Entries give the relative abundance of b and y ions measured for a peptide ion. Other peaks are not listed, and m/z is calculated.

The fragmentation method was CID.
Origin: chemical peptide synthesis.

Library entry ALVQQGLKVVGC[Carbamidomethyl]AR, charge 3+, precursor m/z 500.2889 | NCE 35
175.119, 1 y1
185.128, 12 b2
203.597, 1 y3^2
232.108, 1 y4^2
246.156, 1 y2
281.642, 4 y5^2
284.197, 6 b3
331.176, 2 y6^2
395.224, 8 y7^2
406.187, 7 y3
412.255, 4 b4
419.761, 26 b8^2
451.766, 1 y8^2
463.208, 95 y4
469.295, 46 b9^2
480.276, 10 y9^2
518.829, 73 b10^2
540.314, 4 b5
544.306, 9 y10^2
547.340, 7 b11^2
562.277, 30 y5
597.336, 1 b6
608.335, 29 y11^2
627.355, 2 b12^2
657.869, 100 y12^2
661.345, 9 y6
710.420, 12 b7
714.411, 2 y13^2
789.440, 1 y7
838.515, 11 b8
902.524, 1 y8
937.583, 14 b9
1036.651, 1 b10
1093.673, 1 b11

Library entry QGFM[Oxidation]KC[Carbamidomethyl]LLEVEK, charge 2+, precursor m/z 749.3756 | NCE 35
276.155, 54 y2
333.156, 11 b3
375.224, 84 y3
384.662, 10 b6^2
441.204, 6 b7^2
480.191, 17 b4
497.746, 25 b8^2
504.266, 55 y4
509.784, 11 y8^2
562.267, 33 b9^2
608.286, 34 b5
611.802, 28 b10^2
617.350, 64 y5
656.836, 22 y10^2
676.323, 65 b11^2
685.346, 80 y11^2
730.435, 57 y6
881.401, 28 b7
890.465, 100 y7
994.485, 19 b8
1018.560, 41 y8
1123.527, 24 b9
1165.596, 10 y9
1222.596, 31 b10
1312.664, 5 y10
1351.638, 23 b11
1369.685, 10 y11

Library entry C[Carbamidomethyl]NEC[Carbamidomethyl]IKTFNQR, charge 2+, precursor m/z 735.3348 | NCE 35
275.081, 9 b2
303.178, 4 y2
397.219, 1 y6^2
403.170, 1 b6^2
404.123, 24 b3
417.220, 18 y3
453.694, 1 b7^2
453.761, 1 y7^2
527.228, 1 b8^2
533.777, 11 y8^2
564.154, 58 b4
564.289, 58 y4
598.298, 14 y9^2
648.279, 7 b10^2
655.320, 6 y10^2
665.337, 100 y5
677.238, 16 b5
793.432, 79 y6
805.333, 3 b6
906.381, 33 b7
906.516, 33 y7
1053.449, 6 b8
1066.546, 26 y8
1167.492, 2 b9
1195.589, 10 y9
1295.551, 2 b10

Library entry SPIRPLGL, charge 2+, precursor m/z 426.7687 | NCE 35
132.102, 5 y1
185.092, 18 b2
189.123, 17 y2
227.642, 1 b4^2
276.169, 1 b5^2
278.184, 1 y5^2
298.176, 14 b3
302.207, 1 y3
332.711, 7 b6^2
334.726, 13 y6^2
361.221, 19 b7^2
383.253, 100 y7^2
399.260, 50 y4
454.277, 48 b4
551.330, 2 b5
555.361, 60 y5
664.414, 39 b6
668.445, 71 y6
721.436, 20 b7
765.498, 3 y7

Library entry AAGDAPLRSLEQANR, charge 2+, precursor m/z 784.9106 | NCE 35
289.162, 1 y2
315.130, 1 b4
360.199, 1 y3
386.167, 1 b5
409.212, 1 y7^2
420.222, 1 b9^2
483.220, 1 b6
487.262, 1 y8^2
488.258, 8 y4
541.285, 1 b11^2
543.804, 1 y9^2
592.331, 3 y10^2
605.315, 1 b12^2
617.300, 2 y5
627.849, 100 y11^2
640.833, 1 b13^2
685.363, 1 y12^2
697.855, 1 b14^2
713.873, 2 y13^2
730.384, 3 y6
749.392, 2 y14^2
752.405, 6 b8
817.416, 6 y7
839.437, 1 b9
952.521, 2 b10
1081.564, 11 b11
1086.601, 1 y9
1183.654, 1 y10
1209.622, 2 b12
1280.659, 1 b13
1394.702, 3 b14

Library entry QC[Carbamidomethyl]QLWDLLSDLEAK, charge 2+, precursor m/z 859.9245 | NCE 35
289.096, 5 b2
347.193, 5 y3
388.213, 1 y7^2
417.155, 5 b3
460.277, 17 y4
502.269, 1 y9^2
530.239, 8 b4
575.304, 19 y5
595.309, 1 y10^2
651.851, 1 y11^2
662.336, 79 y6
716.318, 16 b5
775.420, 47 y7
795.895, 2 y13^2
831.345, 8 b6
888.504, 44 y8
944.429, 7 b7
1003.531, 100 y9
1057.514, 13 b8
1144.546, 3 b9
1189.610, 76 y10
1259.573, 4 b10
1302.694, 19 y11
1372.657, 3 b11
1430.753, 14 y12
1501.699, 4 b12
1572.736, 3 b13
1590.783, 1 y13

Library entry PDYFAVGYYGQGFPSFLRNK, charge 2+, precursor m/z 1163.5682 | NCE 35
376.150, 9 b3
417.257, 5 y3
523.219, 7 b4
530.341, 7 y4
594.256, 19 b5
597.325, 1 y10^2
625.836, 1 y11^2
677.409, 7 y5
693.324, 17 b6
707.367, 1 y12^2
750.346, 7 b7
764.441, 5 y6
817.410, 7 y14^2
861.494, 100 y7
866.944, 10 y15^2
902.462, 9 y16^2
913.409, 15 b8
975.997, 7 y17^2
1008.562, 15 y8
1065.584, 44 y9
1076.472, 15 b9
1090.515, 7 b19^2
1115.042, 4 y19^2
1133.494, 7 b10
1193.643, 9 y10
1250.664, 54 y11
1261.552, 8 b11
1318.574, 3 b12
1413.727, 46 y12
1465.642, 15 b13
1562.695, 1 b14
1576.791, 22 y13
1633.812, 87 y14
1649.727, 2 b15
1732.881, 24 y15
1796.796, 2 b16
1803.918, 11 y16
1909.880, 2 b17
1950.986, 1 y17

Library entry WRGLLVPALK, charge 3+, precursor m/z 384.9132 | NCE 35
147.113, 1 y1
172.097, 1 b2^2
214.647, 38 y4^2
257.150, 1 b4^2
260.197, 1 y2
264.181, 4 y5^2
313.692, 10 b5^2
320.723, 2 y6^2
331.234, 2 y3
343.188, 1 b2
363.227, 100 b6^2
377.265, 1 y7^2
400.209, 1 b3
405.776, 1 y8^2
428.287, 73 y4
447.271, 1 b8^2
483.827, 1 y9^2
503.813, 1 b9^2
513.293, 2 b4
527.355, 7 y5
626.377, 10 b5
640.439, 1 y6
725.446, 14 b6
753.523, 1 y7

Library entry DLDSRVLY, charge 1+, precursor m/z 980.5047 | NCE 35
295.165, 1 y2
344.145, 1 b3
394.234, 1 y3
431.177, 1 b4
550.335, 1 y4
587.278, 6 b5
637.367, 100 y5
686.347, 3 b6
752.394, 3 y6
799.431, 7 b7
865.478, 35 y7

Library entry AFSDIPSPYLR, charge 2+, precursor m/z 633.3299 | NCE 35
219.113, 1 b2
288.203, 1 y2
306.145, 1 b3
318.179, 1 y5^2
366.706, 1 y6^2
421.172, 5 b4
423.248, 1 y7^2
451.266, 1 y3
480.761, 1 y8^2
534.256, 51 b5
548.319, 3 y4
597.811, 1 y10^2
635.351, 1 y5
718.341, 1 b7
732.404, 100 y6
815.393, 1 b8
845.488, 3 y7
960.515, 2 y8
978.457, 1 b9
1047.547, 5 y9
1091.541, 1 b10
1194.615, 1 y10

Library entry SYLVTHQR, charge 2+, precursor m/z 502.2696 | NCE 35
175.119, 4 y1
251.103, 47 b2
271.146, 4 y4^2
303.178, 22 y2
320.680, 6 y5^2
351.184, 1 b6^2
364.187, 58 b3
377.222, 71 y6^2
415.214, 1 b7^2
440.236, 32 y3
458.754, 10 y7^2
463.255, 13 b4
541.284, 100 y4
564.303, 4 b5
640.353, 76 y5
701.362, 9 b6
753.437, 42 y6
829.420, 5 b7
916.500, 1 y7

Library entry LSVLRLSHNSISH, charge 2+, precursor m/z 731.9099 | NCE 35
243.109, 7 y2
443.225, 3 y4
554.317, 24 b10^2
557.268, 38 y5
569.377, 21 b5
610.859, 21 b11^2
631.852, 15 y11^2
654.375, 35 b12^2
682.461, 39 b6
694.327, 18 y6
769.493, 10 b7
781.359, 5 y7
894.443, 13 y8
906.552, 42 b8
1020.595, 20 b9
1050.544, 9 y9
1163.628, 8 y10
1220.711, 100 b11
1307.743, 43 b12

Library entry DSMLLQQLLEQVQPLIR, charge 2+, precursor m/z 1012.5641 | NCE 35
334.107, 3 b3
401.287, 2 y3
447.191, 3 b4
491.788, 1 y8^2
498.340, 100 y4
548.330, 3 y9^2
560.275, 6 b5
626.398, 56 y5
688.333, 10 b6
725.467, 24 y6
789.472, 2 y13^2
816.392, 31 b7
853.525, 22 y7
911.535, 5 y15^2
929.476, 13 b8
955.051, 2 y16^2
982.568, 17 y8
1042.560, 15 b9
1095.652, 10 y9
1171.603, 16 b10
1208.736, 9 y10
1299.661, 9 b11
1336.795, 4 y11
1398.730, 52 b12
1526.788, 51 b13
1623.841, 2 b14
1736.925, 1 b15
1850.009, 10 b16

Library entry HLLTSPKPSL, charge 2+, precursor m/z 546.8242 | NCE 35
219.134, 4 y2
251.150, 67 b2
271.171, 1 y5^2
314.687, 1 y6^2
316.187, 48 y3
364.234, 14 b3
365.211, 2 y7^2
389.235, 1 b7^2
437.761, 9 b8^2
444.282, 3 y4
465.282, 7 b4
478.295, 1 y9^2
481.277, 12 b9^2
541.334, 4 y5
552.314, 9 b5
628.366, 10 y6
649.367, 1 b6
729.414, 37 y7
777.462, 43 b7
842.498, 100 y8
874.515, 1 b8
955.582, 14 y9
961.547, 1 b9